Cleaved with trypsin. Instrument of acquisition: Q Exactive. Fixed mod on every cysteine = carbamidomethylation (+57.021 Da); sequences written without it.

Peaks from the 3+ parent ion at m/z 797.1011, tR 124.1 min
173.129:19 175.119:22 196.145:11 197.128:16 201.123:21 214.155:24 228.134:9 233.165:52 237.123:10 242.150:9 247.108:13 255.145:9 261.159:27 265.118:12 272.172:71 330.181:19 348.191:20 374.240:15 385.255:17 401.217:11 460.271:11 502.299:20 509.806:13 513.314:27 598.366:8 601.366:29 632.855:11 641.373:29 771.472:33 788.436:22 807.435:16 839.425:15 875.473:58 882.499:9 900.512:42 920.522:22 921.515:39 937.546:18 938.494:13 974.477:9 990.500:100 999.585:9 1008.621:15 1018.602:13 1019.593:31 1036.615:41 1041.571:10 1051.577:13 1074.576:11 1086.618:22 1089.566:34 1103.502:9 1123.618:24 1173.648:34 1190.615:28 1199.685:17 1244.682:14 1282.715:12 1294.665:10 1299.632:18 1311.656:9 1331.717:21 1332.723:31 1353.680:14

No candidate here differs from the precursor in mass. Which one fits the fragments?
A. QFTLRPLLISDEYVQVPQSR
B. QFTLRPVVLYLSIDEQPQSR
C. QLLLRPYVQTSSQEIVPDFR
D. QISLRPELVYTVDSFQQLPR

Candidate D. b and y ions that find a matching peak: 1 for A, 1 for B, 4 for C and 17 for D.

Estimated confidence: 99%
Annotation: [(173.129, "internal IS-CO"), (175.119, "y1+"), (201.123, "internal IS"), (214.155, "a2+"), (237.123, "internal YT-CO"), (242.150, "b2+"), (247.108, "internal YT-H2O"), (255.145, "y2-NH3+"), (265.118, "internal YT"), (272.172, "y2+"), (385.255, "y3+"), (460.271, "b8-H2O++"), (509.806, "b9-H2O++"), (513.314, "y4+"), (598.366, "b5+"), (641.373, "y5+"), (788.436, "y6+"), (807.435, "b7-NH3+"), (839.425, "y14-NH3++"), (875.473, "y7+"), (920.522, "b8-NH3+"), (937.546, "b8+"), (990.500, "y8+"), (1008.621, "a9+"), (1018.602, "b9-H2O+"), (1019.593, "b9-NH3+"), (1036.615, "b9+"), (1074.576, "y18++"), (1089.566, "y9+"), (1190.615, "y10+"), (1199.685, "b10+"), (1282.715, "b11-H2O+"), (1353.680, "y11+")]